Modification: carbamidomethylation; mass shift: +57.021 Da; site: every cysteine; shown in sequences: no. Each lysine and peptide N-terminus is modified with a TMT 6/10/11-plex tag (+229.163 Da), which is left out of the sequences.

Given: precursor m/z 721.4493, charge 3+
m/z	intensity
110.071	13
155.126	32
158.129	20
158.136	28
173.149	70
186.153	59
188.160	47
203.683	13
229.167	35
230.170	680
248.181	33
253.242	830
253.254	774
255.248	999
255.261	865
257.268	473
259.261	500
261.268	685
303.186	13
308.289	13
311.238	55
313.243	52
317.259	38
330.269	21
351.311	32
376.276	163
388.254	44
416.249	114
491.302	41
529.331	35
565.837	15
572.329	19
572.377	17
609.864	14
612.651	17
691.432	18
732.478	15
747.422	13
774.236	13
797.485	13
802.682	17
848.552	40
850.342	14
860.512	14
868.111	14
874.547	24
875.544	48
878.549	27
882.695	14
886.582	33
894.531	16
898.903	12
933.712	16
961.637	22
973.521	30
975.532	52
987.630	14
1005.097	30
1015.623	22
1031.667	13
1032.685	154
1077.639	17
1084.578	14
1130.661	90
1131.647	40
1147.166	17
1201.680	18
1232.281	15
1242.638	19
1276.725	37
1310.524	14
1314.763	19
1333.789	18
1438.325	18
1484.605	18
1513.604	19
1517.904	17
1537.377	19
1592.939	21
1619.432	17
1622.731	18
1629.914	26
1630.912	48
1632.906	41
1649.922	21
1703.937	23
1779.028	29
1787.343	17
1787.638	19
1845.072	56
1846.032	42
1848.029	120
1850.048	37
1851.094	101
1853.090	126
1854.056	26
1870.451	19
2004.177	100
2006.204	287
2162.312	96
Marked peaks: whole tag = 230.170, y1 = 376.276, a1 = 388.254, b1 = 416.249, y2 = 491.302, b2 = 529.331, b5++ = 565.837, y3 = 848.552, b3 = 886.582, y4 = 961.637, a4 = 987.630, b4 = 1015.623, y5 = 1032.685, b5 = 1130.661, b6 = 1201.680, y7 = 1276.725, b7 = 1314.763, precursor = 2162.312
Best candidate: WLKEDALKDK
Certainty: good
Mods: only the fixed ones
Elemental formula: C89[13C]16H172N18[15N]4O25
Mass error: -1.0 ppm
Bonds covered: 9 of 9
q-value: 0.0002
Neutral mass: 2161.326 Da

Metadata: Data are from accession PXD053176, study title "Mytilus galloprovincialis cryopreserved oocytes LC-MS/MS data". The sample was prepared from Mytilus galloprovincialis. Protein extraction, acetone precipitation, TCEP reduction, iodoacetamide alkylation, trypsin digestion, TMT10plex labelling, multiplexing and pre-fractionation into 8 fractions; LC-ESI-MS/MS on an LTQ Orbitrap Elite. Protease used: trypsin. The measurements were made on LTQ Orbitrap Elite.